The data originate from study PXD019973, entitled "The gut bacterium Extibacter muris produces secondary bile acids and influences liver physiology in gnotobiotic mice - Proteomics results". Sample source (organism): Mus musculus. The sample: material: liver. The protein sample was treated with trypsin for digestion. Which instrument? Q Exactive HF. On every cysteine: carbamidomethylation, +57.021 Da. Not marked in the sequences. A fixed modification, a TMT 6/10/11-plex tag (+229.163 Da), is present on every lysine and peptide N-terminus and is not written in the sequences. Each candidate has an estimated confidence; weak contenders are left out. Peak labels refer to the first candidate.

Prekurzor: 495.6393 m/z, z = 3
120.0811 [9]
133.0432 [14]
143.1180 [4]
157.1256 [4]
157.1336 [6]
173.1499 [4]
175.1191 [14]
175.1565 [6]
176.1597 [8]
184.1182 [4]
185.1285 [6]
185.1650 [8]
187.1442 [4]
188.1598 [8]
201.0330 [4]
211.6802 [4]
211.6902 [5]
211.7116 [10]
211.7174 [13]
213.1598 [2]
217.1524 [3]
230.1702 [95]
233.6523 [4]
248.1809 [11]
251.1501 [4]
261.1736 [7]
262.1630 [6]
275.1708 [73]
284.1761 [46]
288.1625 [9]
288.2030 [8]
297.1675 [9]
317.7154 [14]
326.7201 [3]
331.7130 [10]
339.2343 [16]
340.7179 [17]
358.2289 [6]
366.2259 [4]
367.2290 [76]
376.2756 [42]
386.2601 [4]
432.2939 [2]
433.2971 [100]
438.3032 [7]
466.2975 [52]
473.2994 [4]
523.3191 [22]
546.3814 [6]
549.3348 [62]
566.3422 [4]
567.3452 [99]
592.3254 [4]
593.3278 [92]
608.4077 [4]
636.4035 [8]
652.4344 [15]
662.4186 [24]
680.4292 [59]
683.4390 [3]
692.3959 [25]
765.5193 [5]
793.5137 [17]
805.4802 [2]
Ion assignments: 376.2756 (y1); 433.2971 (y2); 217.1524 (y2²⁺); 593.3278 (y3); 297.1675 (y3²⁺); 692.3959 (y4); 805.4802 (y5); 367.2290 (b1); 184.1182 (b1²⁺); 466.2975 (b2); 233.6523 (b2²⁺); 567.3452 (b3); 284.1761 (b3²⁺); 680.4292 (b4); 340.7179 (b4²⁺); 793.5137 (b5); 549.3348 (b3-H2O); 275.1708 (b3-H2O²⁺); 662.4186 (b4-H2O); 331.7130 (b4-H2O²⁺); 339.2343 (a1); 438.3032 (a2); 652.4344 (a4); 765.5193 (a5); 185.1650 (LV-CO internal); 213.1598 (LV internal); 133.0432 (imm(C(cam))); 230.1702 (whole tag)
ID: HVTLLVCGK (confidence 99%)
Mass error: +0.7 ppm
Cleavages seen: 8 of 8
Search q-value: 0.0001
Protein: Na(+)/H(+) exchange regulatory cofactor NHE-RF3 (Pdzk1, Q9JIL4)
Residues: 449-457
Order taken from the database: none